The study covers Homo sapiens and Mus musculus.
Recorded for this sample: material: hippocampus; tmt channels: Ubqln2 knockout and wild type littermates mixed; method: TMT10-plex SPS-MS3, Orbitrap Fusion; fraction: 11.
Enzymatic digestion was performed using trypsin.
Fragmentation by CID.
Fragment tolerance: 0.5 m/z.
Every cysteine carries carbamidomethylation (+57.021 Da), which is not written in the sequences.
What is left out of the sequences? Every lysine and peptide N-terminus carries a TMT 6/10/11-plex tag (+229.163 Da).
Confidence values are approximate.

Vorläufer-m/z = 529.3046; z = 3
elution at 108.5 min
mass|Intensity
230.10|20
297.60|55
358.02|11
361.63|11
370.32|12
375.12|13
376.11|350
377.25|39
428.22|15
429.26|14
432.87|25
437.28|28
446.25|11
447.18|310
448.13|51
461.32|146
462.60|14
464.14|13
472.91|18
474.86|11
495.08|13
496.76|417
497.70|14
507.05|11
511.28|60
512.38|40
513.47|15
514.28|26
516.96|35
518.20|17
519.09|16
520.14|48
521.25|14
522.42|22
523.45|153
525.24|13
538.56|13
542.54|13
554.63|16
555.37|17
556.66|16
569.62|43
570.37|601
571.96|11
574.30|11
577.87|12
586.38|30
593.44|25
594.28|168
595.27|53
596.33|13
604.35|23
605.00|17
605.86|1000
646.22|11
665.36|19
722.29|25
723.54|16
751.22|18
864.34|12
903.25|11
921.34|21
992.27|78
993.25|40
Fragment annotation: 376.11 [y1 +K], 447.18 [y2 +A], 594.28 [y3 +F], 297.60 [y3++], 722.29 [y5 +GA], 921.34 [b6], 461.32 [b6++], 992.27 [b7 +A], 496.76 [b7++], 570.37 [b8++ +F], 605.86 [b9++ +A], 523.45 [prec-H2O+++], 377.25 [y1 13C], 448.13 [y2 13C], 595.27 [y3 13C], 993.25 [b7 13C]
Candidate: YTQELGAFAK [99%]
Molecular formula: C68[13C]8H118N14[15N]2O20; Mass error: +0.1 ppm; Explained intensity: 79%; Bonds covered: 5 of 9; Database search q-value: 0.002; Protein's organism: Mus musculus; Precursor neutral mass: 1584.892 Da; Residues whose order the peaks leave open: Y1-L5